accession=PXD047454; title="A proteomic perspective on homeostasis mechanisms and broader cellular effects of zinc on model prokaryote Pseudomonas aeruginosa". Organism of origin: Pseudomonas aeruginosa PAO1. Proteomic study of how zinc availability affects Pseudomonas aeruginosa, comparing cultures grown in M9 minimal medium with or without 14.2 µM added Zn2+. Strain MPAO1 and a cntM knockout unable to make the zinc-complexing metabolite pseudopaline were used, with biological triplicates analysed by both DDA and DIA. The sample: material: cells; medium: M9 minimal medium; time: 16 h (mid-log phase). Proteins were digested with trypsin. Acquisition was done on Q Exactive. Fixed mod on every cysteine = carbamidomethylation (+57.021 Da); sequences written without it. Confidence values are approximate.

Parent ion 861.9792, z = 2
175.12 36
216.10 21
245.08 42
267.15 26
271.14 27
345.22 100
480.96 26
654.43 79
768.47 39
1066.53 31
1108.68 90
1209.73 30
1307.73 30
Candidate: QAAENTLNLNPVIGIR
How sure: good
Modifications: none
Formula: C74H127N23O24
Mass error: +0.8 ppm
Intensity explained: 73%
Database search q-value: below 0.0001
What each peak is: [(175.12, "y1"), (216.10, "int NT"), (271.14, "b3"), (345.22, "y3"), (654.43, "y6"), (768.47, "y7"), (1108.68, "y10"), (1209.73, "y11")]